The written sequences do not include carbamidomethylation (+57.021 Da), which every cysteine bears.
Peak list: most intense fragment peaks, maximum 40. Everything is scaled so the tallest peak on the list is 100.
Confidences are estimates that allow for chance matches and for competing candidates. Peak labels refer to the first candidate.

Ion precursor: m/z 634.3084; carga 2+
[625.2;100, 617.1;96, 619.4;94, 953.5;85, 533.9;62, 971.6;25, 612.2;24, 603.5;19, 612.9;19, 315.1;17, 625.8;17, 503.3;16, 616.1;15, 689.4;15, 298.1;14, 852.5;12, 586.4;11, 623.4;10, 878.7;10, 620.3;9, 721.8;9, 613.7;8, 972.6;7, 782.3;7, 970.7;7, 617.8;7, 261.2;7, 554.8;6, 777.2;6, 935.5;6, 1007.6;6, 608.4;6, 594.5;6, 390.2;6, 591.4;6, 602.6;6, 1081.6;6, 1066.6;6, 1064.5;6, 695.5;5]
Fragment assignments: y2 = 261.2 | y3 = 390.2 | y4 = 503.3 | y5 = 689.4 | y6 = 852.5 | y7 = 953.5 | y8 = 1081.6 | b2 = 315.1 | b7 = 1007.6 | y7-H2O = 935.5 | y8-NH3 = 1064.5 | b2-NH3 = 298.1 | parent-H2O++ = 625.2
Possible identities:
1. WQTYWLENK, very strong
Mods: none; Chemical formula: C61H82N14O16; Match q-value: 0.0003; From protein: Leucine--tRNA ligase (leuS, P36430); Precursor neutral mass: 1266.602 Da; Stretches of unproven order: N8-K9

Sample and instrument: The sample was obtained from Bacillus subtilis subsp. subtilis str. 168. Conditions of this sample: strain: 168 trp+; material: cells; extract: Lys-C digest; method: LTQ Orbitrap Elite, CID. Frag. method: CID. The fragment scans are low resolution (about ±0.5 m/z).